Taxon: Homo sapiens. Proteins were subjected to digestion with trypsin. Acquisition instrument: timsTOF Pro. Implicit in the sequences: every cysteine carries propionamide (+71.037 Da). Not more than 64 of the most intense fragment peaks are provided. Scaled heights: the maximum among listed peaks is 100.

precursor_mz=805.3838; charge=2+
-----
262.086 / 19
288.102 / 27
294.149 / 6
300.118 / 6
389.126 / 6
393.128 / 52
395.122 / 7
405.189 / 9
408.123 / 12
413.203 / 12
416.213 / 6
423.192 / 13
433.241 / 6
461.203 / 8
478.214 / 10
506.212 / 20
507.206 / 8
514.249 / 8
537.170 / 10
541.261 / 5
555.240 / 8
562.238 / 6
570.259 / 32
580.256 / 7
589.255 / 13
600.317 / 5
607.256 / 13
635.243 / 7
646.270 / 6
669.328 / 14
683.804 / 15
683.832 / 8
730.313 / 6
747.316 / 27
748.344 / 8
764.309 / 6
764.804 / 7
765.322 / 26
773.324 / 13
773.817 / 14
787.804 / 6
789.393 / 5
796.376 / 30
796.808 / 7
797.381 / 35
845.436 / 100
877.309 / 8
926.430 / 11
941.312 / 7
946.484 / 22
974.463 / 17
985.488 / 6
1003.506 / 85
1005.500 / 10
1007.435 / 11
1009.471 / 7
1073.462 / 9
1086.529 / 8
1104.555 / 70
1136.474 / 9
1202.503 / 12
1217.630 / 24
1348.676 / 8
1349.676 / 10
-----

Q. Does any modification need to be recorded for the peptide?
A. No reportable modification.

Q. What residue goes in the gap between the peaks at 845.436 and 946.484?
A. Delta = 101.048; match: threonine (T) (residue mass 101.048).

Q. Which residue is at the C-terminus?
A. K, that is, lysine.

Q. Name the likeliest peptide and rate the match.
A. {"SCMLTGTPESVQSAK": 0.99}

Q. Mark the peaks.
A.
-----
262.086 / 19 [b2]
288.102 / 27 [?]
294.149 / 6 [?]
300.118 / 6 [?]
389.126 / 6 [?]
393.128 / 52 [b3]
395.122 / 7 [?]
405.189 / 9 [?]
408.123 / 12 [?]
413.203 / 12 [int(PESV)]
416.213 / 6 [y4-NH3]
423.192 / 13 [?]
433.241 / 6 [y4]
461.203 / 8 [?]
478.214 / 10 [a4]
506.212 / 20 [b4]
507.206 / 8 [?]
514.249 / 8 [?]
537.170 / 10 [?]
541.261 / 5 [int(PESVQ)]
555.240 / 8 [?]
562.238 / 6 [?]
570.259 / 32 [?]
580.256 / 7 [?]
589.255 / 13 [?]
600.317 / 5 [y12-H2O^2]
607.256 / 13 [b5]
635.243 / 7 [?]
646.270 / 6 [b6-H2O]
669.328 / 14 [?]
683.804 / 15 [?]
683.832 / 8 [?]
730.313 / 6 [?]
747.316 / 27 [b7-H2O]
748.344 / 8 [?]
764.309 / 6 [?]
764.804 / 7 [?]
765.322 / 26 [b7]
773.324 / 13 [?]
773.817 / 14 [?]
787.804 / 6 [?]
789.393 / 5 [?]
796.376 / 30 [precursor-H2O^2]
796.808 / 7 [?]
797.381 / 35 [?]
845.436 / 100 [y8]
877.309 / 8 [?]
926.430 / 11 [?]
941.312 / 7 [?]
946.484 / 22 [y9]
974.463 / 17 [?]
985.488 / 6 [y10-H2O]
1003.506 / 85 [y10]
1005.500 / 10 [?]
1007.435 / 11 [?]
1009.471 / 7 [?]
1073.462 / 9 [?]
1086.529 / 8 [?]
1104.555 / 70 [y11]
1136.474 / 9 [?]
1202.503 / 12 [?]
1217.630 / 24 [y12]
1348.676 / 8 [y13]
1349.676 / 10 [y13 isotope]
-----

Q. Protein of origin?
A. Far upstream element-binding protein 1 (FUBP1, Q96AE4), residues 147 to 161.

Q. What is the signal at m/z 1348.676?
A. The peak at m/z 1348.676 belongs to y13, i.e. the last 13 residues (MLTGTPESVQSAK), charge 1+.

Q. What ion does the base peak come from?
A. m/z 845.436 corresponds to y8, i.e. the last 8 residues (PESVQSAK), charge 1+.

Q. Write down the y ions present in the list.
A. y4, y8, y9, y10, y11, y12 and y13.